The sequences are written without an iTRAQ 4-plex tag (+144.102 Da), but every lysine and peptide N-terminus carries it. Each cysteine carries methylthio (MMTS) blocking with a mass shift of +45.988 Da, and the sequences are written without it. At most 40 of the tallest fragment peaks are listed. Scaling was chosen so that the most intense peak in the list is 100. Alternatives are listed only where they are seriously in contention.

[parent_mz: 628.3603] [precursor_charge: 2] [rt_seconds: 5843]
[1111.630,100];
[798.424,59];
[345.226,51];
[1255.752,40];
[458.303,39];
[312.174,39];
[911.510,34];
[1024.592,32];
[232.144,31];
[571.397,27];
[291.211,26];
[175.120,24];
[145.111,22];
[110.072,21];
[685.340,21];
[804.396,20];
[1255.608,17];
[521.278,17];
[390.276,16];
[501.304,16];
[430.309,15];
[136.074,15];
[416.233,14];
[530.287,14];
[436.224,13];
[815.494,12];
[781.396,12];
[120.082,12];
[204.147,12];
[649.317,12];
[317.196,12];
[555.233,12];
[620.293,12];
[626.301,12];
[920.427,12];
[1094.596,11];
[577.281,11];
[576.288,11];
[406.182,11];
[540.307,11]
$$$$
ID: SLILLMEHR, probability 99%
Modified residues: only the fixed ones
Monoisotopic mass: 1254.7240 Da
Explained intensity: 48%
Backbone bonds with an ion: 6 of 8
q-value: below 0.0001
Protein's organism: Acidithiobacillus ferrooxidans
Stretches of unproven order: L5-E7
Matched peaks:
110.072 → H immonium
175.120 → y1
204.147 → a1
232.144 → b1
312.174 → y2
345.226 → b2
430.309 → a3
458.303 → b3
555.233 → y4-NH3
571.397 → b4
685.340 → y5
781.396 → y6-NH3
798.424 → y6
911.510 → y7
1024.592 → y8

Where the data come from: Origin (species): Acidithiobacillus ferrooxidans ATCC 53993. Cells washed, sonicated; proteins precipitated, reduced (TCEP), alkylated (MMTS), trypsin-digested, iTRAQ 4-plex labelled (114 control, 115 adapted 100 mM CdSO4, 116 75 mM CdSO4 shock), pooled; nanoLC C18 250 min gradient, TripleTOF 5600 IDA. Recorded for this sample: strain: ATCC 53993; material: cells; itraq mix: control (114), adapted to 100 mM CdSO4 (115), 60 min shock in 75 mM CdSO4 (116). Protein digestion was performed with trypsin. The instrument was TripleTOF 5600.